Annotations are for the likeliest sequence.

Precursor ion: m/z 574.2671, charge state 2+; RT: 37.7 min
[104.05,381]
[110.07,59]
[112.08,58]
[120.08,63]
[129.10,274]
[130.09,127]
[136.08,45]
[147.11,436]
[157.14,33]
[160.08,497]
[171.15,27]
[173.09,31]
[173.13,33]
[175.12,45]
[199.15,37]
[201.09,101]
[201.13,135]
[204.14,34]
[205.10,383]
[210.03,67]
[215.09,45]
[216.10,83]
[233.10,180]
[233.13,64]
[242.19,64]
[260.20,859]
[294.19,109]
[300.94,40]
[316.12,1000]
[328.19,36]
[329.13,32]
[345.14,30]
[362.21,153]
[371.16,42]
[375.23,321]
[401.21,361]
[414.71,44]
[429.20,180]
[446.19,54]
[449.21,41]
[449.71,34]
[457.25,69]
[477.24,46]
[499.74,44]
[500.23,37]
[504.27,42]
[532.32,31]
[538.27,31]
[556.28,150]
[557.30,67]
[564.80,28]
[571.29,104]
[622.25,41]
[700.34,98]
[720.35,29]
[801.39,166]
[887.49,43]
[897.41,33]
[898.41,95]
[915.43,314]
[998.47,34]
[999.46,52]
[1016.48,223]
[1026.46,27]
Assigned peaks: 147.11 is y1 +K, 294.19 is y2 +F, 457.25 is y3 +Y, 571.29 is y4 +N, 700.34 is y5 +E, 801.39 is y6 +T, 915.43 is y7 +N, 1016.48 is y8 +T, 233.10 is b2 +MT, 129.10 is y1-18, 130.09 is y1-17, 897.41 is y7-18, 898.41 is y7-17, 449.21 is y7-18^2+, 449.71 is y7-17^2+, 998.47 is y8-18, 999.46 is y8-17, 499.74 is y8-18^2+, 500.23 is y8-17^2+, 215.09 is b2-18, 329.13 is b3-18, 205.10 is a2, 345.14 is int NTE, 446.19 is int TNTE, 104.05 is imm(M), 120.08 is imm(F), 136.08 is imm(Y)
Top hit: MTNTENYFK 99%
Chemical formula: C50H74N12O17S
Mass error: +15.7 ppm
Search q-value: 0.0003
Residues whose order the peaks leave open: none

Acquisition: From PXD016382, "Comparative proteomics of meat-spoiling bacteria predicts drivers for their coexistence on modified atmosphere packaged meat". Enzyme used for proteolysis: trypsin. Fragmentation by HCD; spectra measured on Q Exactive HF-X.